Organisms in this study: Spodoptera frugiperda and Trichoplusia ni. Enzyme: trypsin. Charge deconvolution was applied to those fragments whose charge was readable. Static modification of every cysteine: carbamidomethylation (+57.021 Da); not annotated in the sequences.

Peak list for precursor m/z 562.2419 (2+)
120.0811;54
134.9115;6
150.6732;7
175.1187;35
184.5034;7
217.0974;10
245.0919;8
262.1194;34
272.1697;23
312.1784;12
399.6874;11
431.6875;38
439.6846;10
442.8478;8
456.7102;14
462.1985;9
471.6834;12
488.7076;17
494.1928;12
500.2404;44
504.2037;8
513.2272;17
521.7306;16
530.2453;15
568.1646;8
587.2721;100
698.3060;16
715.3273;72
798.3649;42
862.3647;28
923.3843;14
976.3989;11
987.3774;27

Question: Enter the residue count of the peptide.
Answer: The peptide is 9 residues long.

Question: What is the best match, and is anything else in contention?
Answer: FNM[Oxidation]QSGMHR (almost certain, 99%)

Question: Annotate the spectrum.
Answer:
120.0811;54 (immonium F)
134.9115;6 (?)
150.6732;7 (?)
175.1187;35 (y1)
184.5034;7 (?)
217.0974;10 (?)
245.0919;8 (b2-NH3)
262.1194;34 (b2)
272.1697;23 (?)
312.1784;12 (y2)
399.6874;11 (y7-CH4SO²⁺)
431.6875;38 (y7²⁺)
439.6846;10 (?)
442.8478;8 (?)
456.7102;14 (y8-CH4SO²⁺)
462.1985;9 (?)
471.6834;12 (?)
488.7076;17 (y8²⁺)
494.1928;12 (?)
500.2404;44 (y4)
504.2037;8 (?)
513.2272;17 (?)
521.7306;16 (?)
530.2453;15 (parent-CH4SO²⁺)
568.1646;8 (?)
587.2721;100 (y5)
698.3060;16 (y6-NH3)
715.3273;72 (y6)
798.3649;42 (y7-CH4SO)
862.3647;28 (y7)
923.3843;14 (?)
976.3989;11 (y8)
987.3774;27 (?)

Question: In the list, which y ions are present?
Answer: y1, y2, y4, y5, y6, y7 and y8.

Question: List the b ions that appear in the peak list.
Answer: b2.